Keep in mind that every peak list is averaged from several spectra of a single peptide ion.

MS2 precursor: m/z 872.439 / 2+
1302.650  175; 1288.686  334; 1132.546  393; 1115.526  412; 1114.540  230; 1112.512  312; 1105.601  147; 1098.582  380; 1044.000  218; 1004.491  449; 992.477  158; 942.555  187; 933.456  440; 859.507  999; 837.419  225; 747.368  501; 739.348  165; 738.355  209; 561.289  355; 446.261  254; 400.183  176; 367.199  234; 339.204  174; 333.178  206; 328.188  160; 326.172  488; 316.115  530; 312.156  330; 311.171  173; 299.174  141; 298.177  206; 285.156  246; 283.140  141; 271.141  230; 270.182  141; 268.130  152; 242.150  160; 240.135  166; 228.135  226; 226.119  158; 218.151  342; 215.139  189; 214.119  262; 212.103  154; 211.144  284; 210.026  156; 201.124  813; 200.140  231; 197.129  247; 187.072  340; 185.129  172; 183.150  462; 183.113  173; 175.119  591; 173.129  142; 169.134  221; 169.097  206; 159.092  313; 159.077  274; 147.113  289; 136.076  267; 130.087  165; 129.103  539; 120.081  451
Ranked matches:
#1 VEVNGIQAWWDLDAK (99%)
PTMs: none; Molecular formula: C80H118N20O24; Calculated monoisotopic mass: 1742.8628 Da; Explained intensity: 39%; Order taken from the database: V1-V3, G5-I6
Peak labels: 147.113 [y1]; 218.151 [y2]; 333.178 [y3]; 446.261 [y4]; 561.289 [y5]; 747.368 [y6]; 933.456 [y7]; 1004.491 [y8]; 1132.546 [y9]; 1302.650 [y11]; 328.188 [b3]; 129.103 [y1-H2O]; 130.087 [y1-NH3]; 200.140 [y2-H2O]; 1114.540 [y9-H2O]; 1115.526 [y9-NH3]; 201.124 [a2]; 271.141 [internal VNG]; 285.156 [internal NGI]; 299.174 [internal GIQ]; 400.183 [internal EVNG]; 159.092 [W immonium]

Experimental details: Biological source: Escherichia coli. Fragmentation mode: HCD.